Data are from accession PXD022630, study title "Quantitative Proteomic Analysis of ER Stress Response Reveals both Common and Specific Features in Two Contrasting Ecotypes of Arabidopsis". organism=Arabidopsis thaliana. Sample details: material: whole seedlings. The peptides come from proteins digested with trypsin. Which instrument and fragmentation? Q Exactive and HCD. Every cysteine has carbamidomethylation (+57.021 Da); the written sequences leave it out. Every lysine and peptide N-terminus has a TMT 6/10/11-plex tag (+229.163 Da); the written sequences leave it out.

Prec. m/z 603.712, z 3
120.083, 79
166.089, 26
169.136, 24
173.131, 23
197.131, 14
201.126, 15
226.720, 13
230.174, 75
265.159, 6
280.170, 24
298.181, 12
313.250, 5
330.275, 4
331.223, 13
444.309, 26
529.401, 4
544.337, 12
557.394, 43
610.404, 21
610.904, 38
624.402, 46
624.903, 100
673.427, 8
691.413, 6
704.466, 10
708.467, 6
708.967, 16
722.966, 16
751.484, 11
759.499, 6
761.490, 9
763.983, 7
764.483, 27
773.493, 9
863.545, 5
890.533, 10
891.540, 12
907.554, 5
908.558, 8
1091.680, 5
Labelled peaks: 166.089 = y1; 265.159 = y2; 331.223 = b1; 444.309 = b2; 557.394 = b3; 704.466 = b4; 761.490 = b5; 890.533 = b6; 624.402 = b7^2; 763.983 = b10-H2O^2; 529.401 = a3; 280.170 = internal PVT-H2O; 298.181 = internal PVT; 544.337 = internal GEK; 691.413 = internal FGEK; 120.083 = immonium F; 230.174 = tag ion
Interpretation: TLLFGEKPVTVF - secure
PTMs: only the fixed ones
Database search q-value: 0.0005
Termini: one end was not made by the enzyme
Residues whose order the peaks leave open: P8-T10